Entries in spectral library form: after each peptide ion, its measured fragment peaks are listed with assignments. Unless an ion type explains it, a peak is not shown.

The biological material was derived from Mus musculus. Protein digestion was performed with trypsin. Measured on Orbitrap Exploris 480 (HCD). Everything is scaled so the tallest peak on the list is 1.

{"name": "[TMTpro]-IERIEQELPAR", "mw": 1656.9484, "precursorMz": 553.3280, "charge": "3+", "mzs": [158.0935,175.1202,305.2160,326.1843,343.2109,418.3037,456.2964,547.3458,556.3178,556.8199,567.3290,585.3392,601.8436,658.3855,686.4219,713.3990,842.4413,955.5274,1223.6448,1224.6510], "intensities": [0.12,1.00,0.18,0.47,0.21,0.12,0.36,0.14,0.10,0.13,0.10,0.11,0.28,0.10,0.23,0.25,0.18,0.14,0.10,0.13], "ann": ["y1-NH3","y1","whole tag","y3-NH3","y3","b1","y4","b2","y9 2+","y9 2+ isotope","y5-H2O","y5","b7 2+","b8 2+","b3-NH3","y6","y7","y8","y10-NH3","y10-NH3 isotope"]}
Probability correct: 99%

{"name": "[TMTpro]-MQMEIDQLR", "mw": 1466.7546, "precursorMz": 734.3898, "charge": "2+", "mzs": [158.0935,175.1201,244.0944,260.1082,261.0921,271.1785,288.2048,305.2162,357.1794,389.1512,398.2536,399.2376,408.2632,416.2642,436.2576,514.2656,531.2912,564.3172,644.3762,695.3592,773.4205,824.4022,904.4620,937.4869,1014.5120,1032.5232,1052.5154,1180.5730], "intensities": [0.09,0.50,0.05,0.04,0.04,0.08,0.08,0.09,0.05,0.06,0.09,0.09,0.07,1.00,0.16,0.07,0.08,0.24,0.25,0.18,0.10,0.35,0.09,0.09,0.05,0.13,0.24,0.05], "ann": ["y1-NH3","y1","internal-DQ","internal-QM","internal-ME","y2-NH3","y2","whole tag","internal-IDQ","internal-QME","y3-H2O","y3-NH3","a1","y3","b1","y4-NH3","y4","b2","y5","b3","y6","b4","y7","b5","y8-H2O","y8","b6","b7"]}
Probability correct: 99%